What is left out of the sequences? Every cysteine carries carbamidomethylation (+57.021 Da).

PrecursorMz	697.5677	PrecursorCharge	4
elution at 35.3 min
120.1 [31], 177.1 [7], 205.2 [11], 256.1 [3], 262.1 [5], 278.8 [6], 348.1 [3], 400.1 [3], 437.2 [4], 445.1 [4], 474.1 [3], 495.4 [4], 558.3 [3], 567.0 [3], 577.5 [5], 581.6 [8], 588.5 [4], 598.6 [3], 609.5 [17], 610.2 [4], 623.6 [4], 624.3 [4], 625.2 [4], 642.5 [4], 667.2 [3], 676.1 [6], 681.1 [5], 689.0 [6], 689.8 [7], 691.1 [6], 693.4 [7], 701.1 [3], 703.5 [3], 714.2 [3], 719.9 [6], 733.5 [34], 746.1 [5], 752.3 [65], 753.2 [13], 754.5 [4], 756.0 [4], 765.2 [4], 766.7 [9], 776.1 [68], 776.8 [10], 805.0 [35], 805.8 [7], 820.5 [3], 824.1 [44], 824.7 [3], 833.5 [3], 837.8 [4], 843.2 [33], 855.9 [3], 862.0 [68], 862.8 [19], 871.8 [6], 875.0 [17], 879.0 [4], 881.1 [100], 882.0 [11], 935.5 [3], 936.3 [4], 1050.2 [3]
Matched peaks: 120.1 Imm-F, 177.1 a2, 205.2 b2, 262.1 b3, 400.1 y4, 445.1 b6-H2O, 609.5 y14++, 733.5 y25+++, 752.3 y26+++, 776.1 y27+++ or y18++, 805.0 y19++ or y28+++, 824.1 y29+++, 833.5 y20++, 843.2 b21++, 862.0 y21++ or y31+++, 875.0 y32-H2O+++, 881.1 y32+++, 935.5 y22++
Best hit: FGGGGSAGGNRFGGGGGGYGGGGGGGFDRGPAR (prob. 99%)
Calculated mass: 2786.2406 Da
Mass error: +0.4 ppm
Bond coverage: 11 of 32

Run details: Sample origin: Methylorubrum extorquens PA1. Recorded for this sample: strain: PA1; material: bacterial cells; setting: in planta (Arabidopsis thaliana phyllosphere). Proteins were digested with trypsin. Run on Orbitrap Fusion, fragmented with HCD. The fragment scans are low resolution (about ±0.5 m/z).